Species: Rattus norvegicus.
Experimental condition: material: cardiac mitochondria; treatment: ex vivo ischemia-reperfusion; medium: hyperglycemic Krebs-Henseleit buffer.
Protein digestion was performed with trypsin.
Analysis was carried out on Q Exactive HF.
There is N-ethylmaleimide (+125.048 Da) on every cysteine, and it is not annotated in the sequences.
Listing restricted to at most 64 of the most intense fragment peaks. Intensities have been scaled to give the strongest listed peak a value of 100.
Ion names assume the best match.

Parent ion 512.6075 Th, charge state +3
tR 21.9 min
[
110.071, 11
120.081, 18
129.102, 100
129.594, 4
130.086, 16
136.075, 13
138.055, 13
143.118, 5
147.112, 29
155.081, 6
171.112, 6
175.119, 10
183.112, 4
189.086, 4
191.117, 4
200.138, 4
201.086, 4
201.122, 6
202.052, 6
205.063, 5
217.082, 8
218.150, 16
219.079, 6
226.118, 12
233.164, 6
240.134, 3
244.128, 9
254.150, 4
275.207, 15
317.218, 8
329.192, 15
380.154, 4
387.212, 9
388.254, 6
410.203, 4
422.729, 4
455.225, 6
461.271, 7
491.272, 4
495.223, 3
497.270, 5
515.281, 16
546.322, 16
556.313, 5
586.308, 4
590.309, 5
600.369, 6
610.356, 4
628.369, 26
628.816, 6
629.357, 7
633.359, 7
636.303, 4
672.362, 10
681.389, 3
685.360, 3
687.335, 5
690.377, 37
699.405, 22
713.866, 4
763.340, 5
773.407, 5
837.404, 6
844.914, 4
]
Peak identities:
129.102,y1-H2O
690.377,y8
147.112,y1
628.369,b6
699.405,b7
515.281,b5
218.150,y2
546.322,y6
130.086,y1-NH3
672.362,y8-H2O
317.218,y3
633.359,y7
837.404,y9
600.369,a6
388.254,y4
201.122,y2-NH3
497.270,b5-H2O
491.272,prec-CH4SO^3
200.138,y2-H2O
410.203,y9-H2O^2
610.356,b6-H2O
681.389,b7-H2O
Match: KSEIGIAM[Oxidation]GSGTAVAK
Match probability: 0.99
PTMs: oxidation on M8; Formula: C64H114N18O23S; Theoretical neutral mass: 1534.8025 Da; Bond coverage: 10 of 15; Neutral mass: 1534.801 Da